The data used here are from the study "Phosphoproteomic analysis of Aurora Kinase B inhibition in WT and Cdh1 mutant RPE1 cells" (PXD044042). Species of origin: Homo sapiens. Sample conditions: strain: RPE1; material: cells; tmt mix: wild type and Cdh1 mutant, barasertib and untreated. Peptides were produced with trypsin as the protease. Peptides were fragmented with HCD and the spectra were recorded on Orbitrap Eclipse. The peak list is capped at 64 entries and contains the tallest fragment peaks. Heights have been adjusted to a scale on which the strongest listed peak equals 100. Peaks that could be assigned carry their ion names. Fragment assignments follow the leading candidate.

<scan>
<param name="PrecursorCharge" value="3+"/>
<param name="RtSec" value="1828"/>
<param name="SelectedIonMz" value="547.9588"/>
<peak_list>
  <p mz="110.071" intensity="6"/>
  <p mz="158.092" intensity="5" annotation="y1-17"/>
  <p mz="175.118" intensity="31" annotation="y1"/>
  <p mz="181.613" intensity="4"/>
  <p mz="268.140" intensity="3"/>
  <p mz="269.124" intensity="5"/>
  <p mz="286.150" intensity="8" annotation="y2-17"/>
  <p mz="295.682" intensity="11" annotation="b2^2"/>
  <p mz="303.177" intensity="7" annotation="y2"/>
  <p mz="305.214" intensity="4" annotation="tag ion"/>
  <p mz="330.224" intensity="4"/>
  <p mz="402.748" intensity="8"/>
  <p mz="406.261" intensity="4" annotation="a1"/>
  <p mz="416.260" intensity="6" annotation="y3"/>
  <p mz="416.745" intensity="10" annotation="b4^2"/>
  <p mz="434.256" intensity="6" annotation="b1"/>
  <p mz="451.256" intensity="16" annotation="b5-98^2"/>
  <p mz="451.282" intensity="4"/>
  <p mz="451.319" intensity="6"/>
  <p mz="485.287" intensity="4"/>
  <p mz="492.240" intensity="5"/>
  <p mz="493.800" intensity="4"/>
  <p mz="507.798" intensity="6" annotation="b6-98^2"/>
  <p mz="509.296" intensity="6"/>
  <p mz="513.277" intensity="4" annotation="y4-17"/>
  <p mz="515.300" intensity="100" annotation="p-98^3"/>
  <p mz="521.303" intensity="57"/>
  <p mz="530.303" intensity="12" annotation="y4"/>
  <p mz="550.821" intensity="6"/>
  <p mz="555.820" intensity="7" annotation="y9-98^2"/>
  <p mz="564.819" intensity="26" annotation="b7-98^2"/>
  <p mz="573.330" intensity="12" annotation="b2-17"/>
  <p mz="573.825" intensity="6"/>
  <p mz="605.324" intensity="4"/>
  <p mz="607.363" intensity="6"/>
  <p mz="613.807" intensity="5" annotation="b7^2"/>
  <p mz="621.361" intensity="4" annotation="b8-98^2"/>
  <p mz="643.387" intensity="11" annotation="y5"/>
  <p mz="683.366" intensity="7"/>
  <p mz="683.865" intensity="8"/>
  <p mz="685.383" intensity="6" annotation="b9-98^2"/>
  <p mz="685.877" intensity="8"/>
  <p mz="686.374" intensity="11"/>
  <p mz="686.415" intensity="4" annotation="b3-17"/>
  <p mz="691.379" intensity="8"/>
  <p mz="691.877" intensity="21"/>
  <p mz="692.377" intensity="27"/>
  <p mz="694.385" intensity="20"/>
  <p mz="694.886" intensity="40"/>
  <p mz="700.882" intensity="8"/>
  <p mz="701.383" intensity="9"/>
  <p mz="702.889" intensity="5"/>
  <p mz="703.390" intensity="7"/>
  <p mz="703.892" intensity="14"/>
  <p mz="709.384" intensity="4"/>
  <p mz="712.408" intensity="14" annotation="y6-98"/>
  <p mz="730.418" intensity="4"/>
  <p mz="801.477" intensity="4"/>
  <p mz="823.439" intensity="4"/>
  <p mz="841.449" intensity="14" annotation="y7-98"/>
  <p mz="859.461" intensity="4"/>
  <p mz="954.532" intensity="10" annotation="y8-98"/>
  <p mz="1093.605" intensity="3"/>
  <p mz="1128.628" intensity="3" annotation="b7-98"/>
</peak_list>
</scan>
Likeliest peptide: (tmtpro)-ERLES(ph)LNIQR
Chance of being right: 99%
Also possible: none close
Modifications: a TMTpro tag on the N-terminus and phosphorylation on S5; Molecular formula: C60[13C]7H118N19[15N]2O24P; Theoretical neutral mass: 1640.8572 Da; Precursor error: -1.6 ppm; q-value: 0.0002; Taxon: Homo sapiens; Observed mass: 1640.855 Da